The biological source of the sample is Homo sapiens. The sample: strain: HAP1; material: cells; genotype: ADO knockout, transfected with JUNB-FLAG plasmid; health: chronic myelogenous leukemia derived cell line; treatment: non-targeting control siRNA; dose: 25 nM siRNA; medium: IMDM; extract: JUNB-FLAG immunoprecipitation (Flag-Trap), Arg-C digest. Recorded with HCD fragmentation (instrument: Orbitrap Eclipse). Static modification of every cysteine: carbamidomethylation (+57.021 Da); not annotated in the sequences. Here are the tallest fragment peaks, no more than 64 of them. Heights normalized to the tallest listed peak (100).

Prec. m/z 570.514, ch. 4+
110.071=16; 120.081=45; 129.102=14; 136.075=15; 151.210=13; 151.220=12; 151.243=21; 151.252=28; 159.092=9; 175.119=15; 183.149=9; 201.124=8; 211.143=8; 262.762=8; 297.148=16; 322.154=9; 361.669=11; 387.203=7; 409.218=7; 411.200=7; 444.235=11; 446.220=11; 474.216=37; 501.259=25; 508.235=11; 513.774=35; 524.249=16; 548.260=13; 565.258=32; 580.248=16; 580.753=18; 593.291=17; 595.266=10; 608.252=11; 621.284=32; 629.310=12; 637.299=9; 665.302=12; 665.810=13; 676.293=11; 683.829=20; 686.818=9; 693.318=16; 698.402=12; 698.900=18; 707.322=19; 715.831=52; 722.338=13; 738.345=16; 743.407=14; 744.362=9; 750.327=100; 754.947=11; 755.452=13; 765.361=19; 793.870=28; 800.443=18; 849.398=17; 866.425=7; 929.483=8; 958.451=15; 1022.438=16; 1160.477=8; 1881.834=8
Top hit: GREMFEVTGLHDVDQGWM(ox)R [confident, 99%]
Molecular formula: C97H147N29O31S2; Share of listed intensity explained: 59%; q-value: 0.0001; From protein: Chitinase domain-containing protein 1 (CHID1, Q9BWS9); Residues: 117-135; Species: Homo sapiens
Marked peaks:
110.071=16 "imm H"; 120.081=45 "imm F"; 129.102=14 "?"; 136.075=15 "?"; 151.210=13 "?"; 151.220=12 "?"; 151.243=21 "?"; 151.252=28 "?"; 159.092=9 "imm W"; 175.119=15 "y(1)"; 183.149=9 "?"; 201.124=8 "internal VT"; 211.143=8 "?"; 262.762=8 "?"; 297.148=16 "?"; 322.154=9 "y(2)"; 361.669=11 "?"; 387.203=7 "?"; 409.218=7 "internal TGLH"; 411.200=7 "?"; 444.235=11 "y(3)-CH4SO"; 446.220=11 "a(4)"; 474.216=37 "b(4)"; 501.259=25 "y(4)-CH4SO"; 508.235=11 "y(3)"; 513.774=35 "?"; 524.249=16 "?"; 548.260=13 "?"; 565.258=32 "y(4)"; 580.248=16 "y(9)^2"; 580.753=18 "y(9)^2 M+1"; 593.291=17 "a(5)"; 595.266=10 "?"; 608.252=11 "?"; 621.284=32 "b(5)"; 629.310=12 "b(11)^2"; 637.299=9 "?"; 665.302=12 "y(11)^2"; 665.810=13 "?"; 676.293=11 "y(5)-NH3"; 683.829=20 "y(12)-CH4SO^2"; 686.818=9 "b(12)^2"; 693.318=16 "y(5)"; 698.402=12 "?"; 698.900=18 "?"; 707.322=19 "y(12)-NH3^2"; 715.831=52 "y(12)^2"; 722.338=13 "?"; 738.345=16 "?"; 743.407=14 "?"; 744.362=9 "?"; 750.327=100 "b(6)"; 754.947=11 "?"; 755.452=13 "?"; 765.361=19 "y(13)^2"; 793.870=28 "b(14)^2"; 800.443=18 "?"; 849.398=17 "b(7)"; 866.425=7 "?"; 929.483=8 "?"; 958.451=15 "?"; 1022.438=16 "y(8)"; 1160.477=8 "?"; 1881.834=8 "?"